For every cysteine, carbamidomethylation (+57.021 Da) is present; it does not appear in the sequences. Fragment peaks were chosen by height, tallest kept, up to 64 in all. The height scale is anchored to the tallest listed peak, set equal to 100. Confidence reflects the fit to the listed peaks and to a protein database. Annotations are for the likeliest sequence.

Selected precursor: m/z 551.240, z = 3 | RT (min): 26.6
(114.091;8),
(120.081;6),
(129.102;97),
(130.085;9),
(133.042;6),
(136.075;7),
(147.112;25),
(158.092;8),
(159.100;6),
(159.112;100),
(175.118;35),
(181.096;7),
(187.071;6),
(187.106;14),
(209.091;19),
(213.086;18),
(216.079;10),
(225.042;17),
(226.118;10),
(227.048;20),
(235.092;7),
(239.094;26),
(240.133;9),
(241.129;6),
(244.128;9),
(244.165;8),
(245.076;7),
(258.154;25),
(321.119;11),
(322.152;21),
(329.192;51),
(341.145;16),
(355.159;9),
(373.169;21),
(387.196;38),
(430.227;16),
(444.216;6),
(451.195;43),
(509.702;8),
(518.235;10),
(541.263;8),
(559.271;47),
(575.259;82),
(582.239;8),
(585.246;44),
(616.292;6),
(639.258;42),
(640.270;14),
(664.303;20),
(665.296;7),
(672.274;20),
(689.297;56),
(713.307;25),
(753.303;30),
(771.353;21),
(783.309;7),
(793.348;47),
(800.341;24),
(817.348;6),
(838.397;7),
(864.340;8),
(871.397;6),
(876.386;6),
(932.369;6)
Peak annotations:
y1 175.118
y2 322.152
y3 451.195
y4 582.239
y5 639.258
y6 753.303
b2 187.106
b4 430.227
b5 559.271
b7 771.353
y1-17 158.092
y2-64 258.154
y3-64 387.196
y4-64 518.235
y5-64 575.259
y7-17 864.340
b5-18 541.263
a2 159.112
int PDQ 341.145
int KDE-18 355.159
int KDE 373.169
Plausible peptides:
#1 SVKDEPDQNGMEM[+15.9949]R | 98%
Mods: oxidation on M13 | Matched intensity: 46% | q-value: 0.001 | Protein match: Chromo domain-containing protein (MEDL_28068, A0A8S3S538) | Residues: 205-218 | Taxon: Mytilus edulis | Measured neutral mass: 1650.698 Da | Stretches of unproven order: S1-V2, K3-D4, P6-D7

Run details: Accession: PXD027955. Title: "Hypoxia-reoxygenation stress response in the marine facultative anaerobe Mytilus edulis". Sample origin: Mytilus edulis. Experimental condition: material: digestive gland mitochondria; extract: phosphoprotein enrichment; treatment: normoxic control. Digestion was done with trypsin. The instrument in this experiment was Q Exactive.